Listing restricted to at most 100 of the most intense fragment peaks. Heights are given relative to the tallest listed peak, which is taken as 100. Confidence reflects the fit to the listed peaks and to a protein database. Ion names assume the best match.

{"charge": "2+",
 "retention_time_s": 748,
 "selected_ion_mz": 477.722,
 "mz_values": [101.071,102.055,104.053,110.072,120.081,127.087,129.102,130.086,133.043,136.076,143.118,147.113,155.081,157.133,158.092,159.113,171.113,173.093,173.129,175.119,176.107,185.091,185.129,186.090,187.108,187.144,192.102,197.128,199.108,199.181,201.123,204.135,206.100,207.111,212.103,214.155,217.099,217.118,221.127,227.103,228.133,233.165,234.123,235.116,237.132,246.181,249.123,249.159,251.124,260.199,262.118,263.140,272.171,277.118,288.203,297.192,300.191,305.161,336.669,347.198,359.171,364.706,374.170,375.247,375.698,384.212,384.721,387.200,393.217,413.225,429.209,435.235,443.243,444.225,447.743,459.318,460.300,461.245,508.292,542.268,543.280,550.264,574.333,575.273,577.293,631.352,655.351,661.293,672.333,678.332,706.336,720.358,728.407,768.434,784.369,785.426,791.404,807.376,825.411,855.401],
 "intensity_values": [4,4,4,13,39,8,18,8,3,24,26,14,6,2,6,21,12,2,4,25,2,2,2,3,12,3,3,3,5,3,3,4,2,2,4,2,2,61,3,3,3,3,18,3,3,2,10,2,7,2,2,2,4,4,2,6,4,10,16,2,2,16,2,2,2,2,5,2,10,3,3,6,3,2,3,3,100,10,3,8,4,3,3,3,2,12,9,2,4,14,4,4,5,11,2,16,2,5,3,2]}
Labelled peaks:
  175.119 y(1)
  272.171 y(2)
  435.235 y(3)
  550.264 y(4)
  678.332 y(5)
  807.376 y(6)
  277.118 b(2)
  158.092 y(1)-NH3
  661.293 y(5)-NH3
  249.123 a(2)
  101.071 imm(Q)
  102.055 imm(E)
  120.081 imm(F)
  136.076 imm(Y)
Peptide candidates:
  FEQDYPR (99%)
Modified residues: none; Molecular formula: C43H59N11O14; Calculated mass: 953.4243 Da; Intensity explained: 19%; Backbone bonds with an ion: 6 of 6; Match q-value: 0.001; Residues the ladder does not order: none

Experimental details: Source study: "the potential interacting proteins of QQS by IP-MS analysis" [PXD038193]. The sample was prepared from Arabidopsis thaliana. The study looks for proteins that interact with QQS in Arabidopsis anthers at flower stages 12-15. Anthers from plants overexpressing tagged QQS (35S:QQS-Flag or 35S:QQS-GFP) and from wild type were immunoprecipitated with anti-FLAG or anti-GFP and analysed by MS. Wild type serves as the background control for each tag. Recorded for this sample: material: anthers; time: flower stage 12-15; genotype: wild type; extract: anti-FLAG immunoprecipitation. Proteolysis: trypsin. Data were collected with HCD fragmentation on LTQ.